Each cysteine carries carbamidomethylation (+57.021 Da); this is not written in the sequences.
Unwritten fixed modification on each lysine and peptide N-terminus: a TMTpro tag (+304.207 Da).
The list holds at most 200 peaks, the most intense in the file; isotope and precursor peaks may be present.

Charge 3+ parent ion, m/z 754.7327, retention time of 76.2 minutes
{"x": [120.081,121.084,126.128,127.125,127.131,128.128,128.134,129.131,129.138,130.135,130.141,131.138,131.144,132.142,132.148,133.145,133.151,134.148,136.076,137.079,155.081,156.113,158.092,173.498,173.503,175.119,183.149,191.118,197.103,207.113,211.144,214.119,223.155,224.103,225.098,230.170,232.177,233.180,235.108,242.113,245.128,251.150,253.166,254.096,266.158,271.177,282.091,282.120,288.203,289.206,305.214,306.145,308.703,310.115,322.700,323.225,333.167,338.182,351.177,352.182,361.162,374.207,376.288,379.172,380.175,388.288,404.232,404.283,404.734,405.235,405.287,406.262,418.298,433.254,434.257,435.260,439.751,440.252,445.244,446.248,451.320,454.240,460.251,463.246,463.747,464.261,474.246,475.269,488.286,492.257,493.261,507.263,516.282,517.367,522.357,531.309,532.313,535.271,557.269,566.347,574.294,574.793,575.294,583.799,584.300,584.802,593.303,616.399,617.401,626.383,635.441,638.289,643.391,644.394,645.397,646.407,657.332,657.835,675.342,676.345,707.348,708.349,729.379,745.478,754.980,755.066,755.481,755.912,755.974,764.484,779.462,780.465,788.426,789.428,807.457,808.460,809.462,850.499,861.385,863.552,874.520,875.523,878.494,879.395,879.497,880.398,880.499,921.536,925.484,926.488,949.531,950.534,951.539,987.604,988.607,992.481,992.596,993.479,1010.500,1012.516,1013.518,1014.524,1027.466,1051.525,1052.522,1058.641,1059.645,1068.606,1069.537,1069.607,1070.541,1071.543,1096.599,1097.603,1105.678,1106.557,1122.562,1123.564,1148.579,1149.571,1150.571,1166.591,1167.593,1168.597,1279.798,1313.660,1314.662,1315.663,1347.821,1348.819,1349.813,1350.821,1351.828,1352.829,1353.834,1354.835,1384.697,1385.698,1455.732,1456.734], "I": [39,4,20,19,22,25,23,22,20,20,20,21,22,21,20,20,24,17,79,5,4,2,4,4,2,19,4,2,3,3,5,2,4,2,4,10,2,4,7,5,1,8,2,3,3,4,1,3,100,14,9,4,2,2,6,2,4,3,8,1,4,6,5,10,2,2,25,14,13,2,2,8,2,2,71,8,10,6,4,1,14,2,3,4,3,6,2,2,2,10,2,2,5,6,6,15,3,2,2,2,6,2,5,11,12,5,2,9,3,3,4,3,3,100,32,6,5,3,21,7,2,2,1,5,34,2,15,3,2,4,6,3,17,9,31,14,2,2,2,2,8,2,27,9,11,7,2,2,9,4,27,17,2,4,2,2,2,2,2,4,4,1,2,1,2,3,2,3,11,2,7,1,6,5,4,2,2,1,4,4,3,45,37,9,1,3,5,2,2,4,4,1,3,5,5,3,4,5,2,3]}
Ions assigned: b_3 at 644.394; y_2 at 288.203; immonium Y at 136.076; b_1 at 434.257; y_11 at 1166.591; immonium F at 120.081; y_11 iso1 at 1167.593; b_3 iso1 at 645.397; b_4 at 807.457; b_6 at 949.531; b_5 at 878.494; tag reporter at 128.128; tag reporter at 133.151; tag reporter at 128.134; tag reporter at 127.131; tag reporter at 129.131; tag reporter at 131.144; tag reporter at 131.138; y_6 at 675.342; tag reporter at 132.142; tag reporter at 130.141; tag reporter at 133.145; tag reporter at 126.128; tag reporter at 130.135; tag reporter at 132.148; tag reporter at 129.138; tag reporter at 127.125; y_1 at 175.119; y_7 at 788.426; b_6 iso1 at 950.534; tag reporter at 134.148; b_2 at 531.309; b_4 iso1 at 808.460; y_2 iso1 at 289.206; y_11^2+ iso1 at 584.300; y_11^2+ at 583.799; b_5 iso1 at 879.497; y_10 at 1069.537; internal PGSHL at 492.257; internal PGSH at 379.172; cleaved tag at 305.214; y_7 iso1 at 789.428; y_8 at 925.484; y_11 iso2 at 1168.597; a_3 at 616.399; b_1 iso1 at 435.260; a_1 at 406.262; internal HL at 251.150; y_6 iso1 at 676.345; y_10 iso1 at 1070.541; internal YA at 235.108; y_5 at 574.294; a_4 at 779.462; b_7 at 1096.599; internal PLY at 374.207; internal PL at 211.144; y_12 iso1 at 1314.662; immonium Y iso1 at 137.079; y_13 iso1 at 1385.698; internal PGS at 242.113; y_11^2+ iso2 at 584.802; b_7 iso1 at 1097.603; y_12^2+ at 657.332; internal PLYAA at 516.282; y_8 iso1 at 926.488; y_8^2+ at 463.246; internal SH at 225.098; y_11-17 at 1149.571; immonium F iso1 at 121.084; internal PG at 155.081; y_2-17 at 271.177; y_1-17 at 158.092; internal PLYA at 445.244; y_9 at 1012.516; y_9 iso1 at 1013.518; y_11-18 at 1148.579; internal PL-28 at 183.149; internal YAA at 306.145; y_13 at 1384.697; internal HL-28 at 223.155; internal SH-28 at 197.103; y_12 at 1313.660; internal YA-28 at 207.113; b_2 iso1 at 532.313; a_7 at 1068.606; y_12^2+ iso1 at 657.835; internal GSH at 282.120; y_8^2+ iso1 at 463.747; y_11-17 iso1 at 1150.571; y_4 at 460.251; internal SHL at 338.182; a_4 iso1 at 780.465; y_14 iso1 at 1456.734; b_3-18 at 626.383; a_3 iso1 at 617.401; a_6 at 921.536; y_5-17 at 557.269; y_14 at 1455.732; a_5 at 850.499; internal PGS-18 at 224.103; b_6 iso2 at 951.539; y_12 iso2 at 1315.663; internal PGSHLT at 593.303; y_10^2+ at 535.271; internal PGSH iso1 at 380.175; a_7 iso1 at 1069.607; b_4 iso2 at 809.462; internal PGSHL iso1 at 493.261; b_5 iso2 at 880.499; y_10-18 iso1 at 1052.522; y_8-18^2+ at 454.240; internal PLYA iso1 at 446.248; y_10 iso2 at 1071.543; y_9 iso2 at 1014.524; internal FP at 245.128; y_10-18 at 1051.525
Interpretation: EPLYAAFPGSHLTNGDLR, 0.99
PTMs: only the fixed ones
Formula: C96[13C]7H157N25[15N]2O30
Precursor error: -0.1 ppm
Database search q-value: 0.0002
Likely co-fragmented peptide: VIEVELAK, charge 2, m/z 754.98; its peaks: y_1 at 451.320; b_2 at 517.367; y_2 at 522.357; y_3 at 635.441; b_3 at 646.407; b_4 at 745.478; y_4 at 764.484; y_5 at 863.552; b_5 at 874.520; b_6 at 987.604; y_6 at 992.596; b_7 at 1058.641; y_7 at 1105.678

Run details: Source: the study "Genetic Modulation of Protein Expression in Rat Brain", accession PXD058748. The sample was sourced from Rattus norvegicus. Conditions of this sample: material: whole brain. Digested with trypsin. How were the spectra acquired? On Orbitrap Fusion, using HCD.